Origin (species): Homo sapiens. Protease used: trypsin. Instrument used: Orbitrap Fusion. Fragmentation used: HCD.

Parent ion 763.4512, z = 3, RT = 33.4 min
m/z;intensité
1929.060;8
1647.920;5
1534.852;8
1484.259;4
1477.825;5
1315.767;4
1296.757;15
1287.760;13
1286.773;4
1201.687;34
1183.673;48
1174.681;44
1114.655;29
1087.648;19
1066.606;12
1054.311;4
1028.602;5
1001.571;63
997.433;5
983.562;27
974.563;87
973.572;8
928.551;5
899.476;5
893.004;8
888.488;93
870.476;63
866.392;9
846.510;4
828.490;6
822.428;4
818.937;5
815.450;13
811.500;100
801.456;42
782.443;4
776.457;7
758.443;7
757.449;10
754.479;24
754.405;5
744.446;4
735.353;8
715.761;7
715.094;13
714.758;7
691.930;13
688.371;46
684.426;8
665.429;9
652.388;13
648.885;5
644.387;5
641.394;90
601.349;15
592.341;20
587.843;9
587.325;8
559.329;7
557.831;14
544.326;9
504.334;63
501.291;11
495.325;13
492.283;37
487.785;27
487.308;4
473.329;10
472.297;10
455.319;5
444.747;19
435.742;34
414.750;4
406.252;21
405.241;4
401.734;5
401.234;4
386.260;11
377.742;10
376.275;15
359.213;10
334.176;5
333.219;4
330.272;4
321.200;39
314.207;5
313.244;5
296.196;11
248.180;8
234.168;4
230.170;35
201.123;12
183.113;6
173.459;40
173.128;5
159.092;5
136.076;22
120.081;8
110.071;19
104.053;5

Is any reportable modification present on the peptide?
Yes, it has a TMT 6/10/11-plex tag on the N-terminus and a TMT 6/10/11-plex tag on K15.

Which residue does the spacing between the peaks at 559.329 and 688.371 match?
For a gap of 129.042, the match is glutamate (E), with residue mass 129.043.

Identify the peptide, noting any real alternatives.
[TMT6plex]-ELSELSLLSLYGIHK[TMT6plex]Q
Confidence in the match: high, 99%
Competing matches: nothing close

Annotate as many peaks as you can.
immonium H: 110.071
immonium Y: 136.076
int. LS-CO: 173.128
int. LS-H2O: 183.113
int. LS: 201.123
intact tag: 230.170
int. LSL-H2O: 296.196
int. LSL: 314.207
y3 2+: 321.200
int. LYG: 334.176
b1: 359.213
y4 2+: 377.742
y5 2+: 406.252
b2: 472.297
y2-NH3: 487.308
y6 2+: 487.785
int. HK[TMT6plex]: 495.325
y2: 504.334
y7 2+: 544.326
b3: 559.329
y8 2+: 587.843
y3: 641.394
y9 2+: 644.387
int. GIHK[TMT6plex]: 665.429
b4: 688.371
y11 2+: 744.446
y4: 754.479
precursor-H2O 3+: 757.449
b5: 801.456
y5: 811.500
b6-H2O: 870.476
b6: 888.488
b14 2+: 893.004
a7: 973.572
y6: 974.563
b7-H2O: 983.562
b7: 1001.571
y7: 1087.648
b8: 1114.655
y8: 1174.681
b9-H2O: 1183.673
b9: 1201.687
y9: 1287.760
b10-H2O: 1296.757
b11: 1477.825
b12: 1534.852

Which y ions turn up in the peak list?
y2, y3, y4, y5, y6, y7, y8, y9 and y11.

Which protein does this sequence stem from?
Prostatic acid phosphatase (ACP3, P15309), residues 237 to 252.

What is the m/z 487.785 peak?
m/z 487.785 is labelled y6 2+, which refers to the last 6 residues (YGIHKQ), charge 2+.

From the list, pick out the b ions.
b1, b2, b3, b4, b5, b6, b7, b8, b9, b11, b12 and b14.